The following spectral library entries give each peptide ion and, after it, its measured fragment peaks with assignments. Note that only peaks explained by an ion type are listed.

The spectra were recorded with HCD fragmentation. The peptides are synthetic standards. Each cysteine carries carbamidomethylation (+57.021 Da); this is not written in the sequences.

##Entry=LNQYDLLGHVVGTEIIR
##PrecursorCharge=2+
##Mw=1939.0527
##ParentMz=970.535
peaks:
(101.0707,199) [immonium Q]
(136.0757,144) [immonium Y]
(175.1187,421) [y1+]
(228.1336,175) [b2+]
(288.2024,155) [y2+]
(339.1660,169) [b3-NH3+]
(356.1916,211) [b3+]
(519.2565,148) [b4+]
(688.4020,321) [y6+]
(787.4724,556) [y7+]
(886.5280,303) [y8+]
(962.0117,194) [precursor-NH3++]
(1023.5858,356) [y9+]
(1080.6180,999) [y10+]
(1193.6974,377) [y11+]
(1421.7925,264) [y13+]
(1422.8027,431) [y13+ iso1]
Estimated confidence: 99%

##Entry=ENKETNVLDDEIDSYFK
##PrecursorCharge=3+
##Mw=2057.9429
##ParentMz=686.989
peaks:
(120.0810,89) [immonium F]
(129.1024,190) [y1-H2O+]
(130.0865,69) [y1-NH3+]
(136.0759,109) [immonium Y]
(147.1130,177) [y1+]
(185.0556,66) [internal-DS-H2O]
(201.1241,90) [internal-LD-CO]
(203.0665,69) [internal-DS]
(216.0981,71) [a2+]
(226.0821,85) [b2-H2O+]
(229.1184,188) [internal-LD]
(231.0610,140) [internal-DD]
(245.0770,138) [internal-DE]
(294.1812,433) [y2+]
(344.1452,119) [internal-LDD]
(348.1189,89) [internal-DSY-H2O]
(354.1765,74) [b3-H2O+]
(358.6643,64) [b6++]
(360.1037,254) [internal-DDE]
(366.1295,86) [internal-DSY]
(372.1864,62) [b3+]
(399.1923,91) [b7-H2O++]
(399.6882,67) [b7-NH3++]
(408.1962,73) [b7++]
(444.2095,65) [internal-ETNV]
(457.2458,226) [y3+]
(483.2203,159) [b4-H2O+]
(501.2305,91) [b4+]
(544.2772,508) [y4+]
(584.2661,120) [b5-H2O+]
(659.3038,712) [y5+]
(698.3111,421) [b6-H2O+]
(716.3207,449) [b6+]
(772.3879,562) [y6+]
(787.3959,61) [a7+]
(797.3795,435) [b7-H2O+]
(815.3907,432) [b7+]
(883.4263,93) [y7-H2O+]
(901.4291,272) [y7+]
(1016.4575,449) [y8+]
(1113.4745,116) [y9-H2O+]
(1131.4845,999) [y9+]
(1244.5709,260) [y10+]
Estimated confidence: 99%

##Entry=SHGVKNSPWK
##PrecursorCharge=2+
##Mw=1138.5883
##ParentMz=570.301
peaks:
(110.0709,31) [immonium H]
(129.1024,215) [y1-H2O+]
(130.0858,39) [y1-NH3+]
(147.1128,160) [y1+]
(197.1031,105) [a2+]
(225.0981,938) [b2+]
(282.1204,172) [b3+]
(333.1913,81) [y2+]
(381.1874,112) [b4+]
(404.2135,35) [b8++]
(430.2461,106) [y3+]
(458.2517,47) [y8++]
(488.7438,44) [b9-NH3++]
(497.2475,103) [b9++]
(517.2705,58) [y4+]
(526.7841,309) [y9++]
(561.2978,327) [precursor-H2O++]
(631.3206,100) [y5+]
(710.3618,78) [b7+]
(759.4190,144) [y6+]
(858.4785,119) [y7+]
(897.4974,37) [y8-H2O+]
(915.5053,999) [y8+]
(976.4660,31) [b9-NH3+]
(993.4938,143) [b9+]
Estimated confidence: 99%

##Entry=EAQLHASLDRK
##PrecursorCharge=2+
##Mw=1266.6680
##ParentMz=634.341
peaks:
(101.0708,198) [immonium Q]
(110.0708,94) [immonium H]
(129.1019,513) [y1-H2O+]
(147.1131,193) [y1+]
(183.0767,94) [b2-H2O+]
(200.1016,205) [internal-AQ]
(303.2104,218) [y2+]
(311.1333,376) [b3-H2O+]
(329.1461,545) [b3+]
(413.7299,235) [y7++]
(531.3229,169) [y4+]
(534.2936,261) [y9++]
(561.2908,431) [b10++]
(579.2877,196) [b5+]
(618.3579,380) [y5+]
(625.3376,898) [precursor-H2O++]
(625.8291,483) [precursor-NH3++]
(689.3952,878) [y6+]
(826.4526,999) [y7+]
(939.5312,422) [y8+]
Estimated confidence: 99%